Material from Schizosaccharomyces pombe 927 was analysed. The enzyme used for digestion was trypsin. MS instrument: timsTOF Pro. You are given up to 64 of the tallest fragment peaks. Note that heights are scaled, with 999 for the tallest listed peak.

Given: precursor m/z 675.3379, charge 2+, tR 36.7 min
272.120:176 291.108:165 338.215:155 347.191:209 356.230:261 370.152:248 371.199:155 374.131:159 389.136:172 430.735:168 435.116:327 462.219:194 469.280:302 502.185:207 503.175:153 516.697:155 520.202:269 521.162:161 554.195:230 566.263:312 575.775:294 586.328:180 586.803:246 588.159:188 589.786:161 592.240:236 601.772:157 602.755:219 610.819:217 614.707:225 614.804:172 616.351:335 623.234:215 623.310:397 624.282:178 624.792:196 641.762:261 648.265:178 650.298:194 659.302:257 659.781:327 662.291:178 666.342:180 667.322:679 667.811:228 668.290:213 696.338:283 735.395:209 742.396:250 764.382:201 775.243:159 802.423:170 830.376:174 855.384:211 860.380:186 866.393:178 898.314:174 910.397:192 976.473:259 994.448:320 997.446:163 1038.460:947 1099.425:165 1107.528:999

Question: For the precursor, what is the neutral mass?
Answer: In daltons, 1348.661, from (m/z − 1.00728) × 2.

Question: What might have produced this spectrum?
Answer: NKLQEQFDAEK, probability 99%

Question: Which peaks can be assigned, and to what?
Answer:
y3+: 347.191
y4+: 462.219
y7+: 866.393
y8+: 994.448
y9+: 1107.528
b3+: 356.230
b6++: 371.199
b3-H2O+: 338.215